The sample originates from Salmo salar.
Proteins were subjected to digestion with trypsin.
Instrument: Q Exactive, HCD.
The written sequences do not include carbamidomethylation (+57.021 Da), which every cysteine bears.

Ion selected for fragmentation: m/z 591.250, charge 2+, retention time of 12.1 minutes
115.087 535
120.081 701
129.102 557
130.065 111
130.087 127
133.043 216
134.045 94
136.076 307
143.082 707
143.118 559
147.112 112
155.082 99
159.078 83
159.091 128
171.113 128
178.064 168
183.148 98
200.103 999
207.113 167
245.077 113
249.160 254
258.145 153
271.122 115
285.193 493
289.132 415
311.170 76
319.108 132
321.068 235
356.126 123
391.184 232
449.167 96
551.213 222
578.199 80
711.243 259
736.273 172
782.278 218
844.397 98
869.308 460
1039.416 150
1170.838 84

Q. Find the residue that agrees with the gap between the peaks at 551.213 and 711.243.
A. Observed 160.030, residue mass 160.031, matched to cysteine (C) with carbamidomethylation.

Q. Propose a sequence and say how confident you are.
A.
* AAGLSACCKED | very high

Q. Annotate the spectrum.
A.
- 134.05: y1
- 391.18: y3
- 551.21: y4
- 711.24: y5
- 356.13: y5 2+
- 782.28: y6
- 869.31: y7
- 1039.42: y9
- 143.08: b2
- 200.10: b3
- 245.08: y2-H2O
- 115.09: a2
- 143.12: int GL-CO
- 159.08: int SA
- 171.11: int GL
- 258.15: int KE
- 289.13: int CK
- 319.11: int SAC
- 321.07: int CC
- 449.17: int CCK
- 133.04: imm C(cam)

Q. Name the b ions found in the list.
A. b2 and b3.

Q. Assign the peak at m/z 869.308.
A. m/z 869.308: y7, the last 7 residues (SACCKED), charge 1+.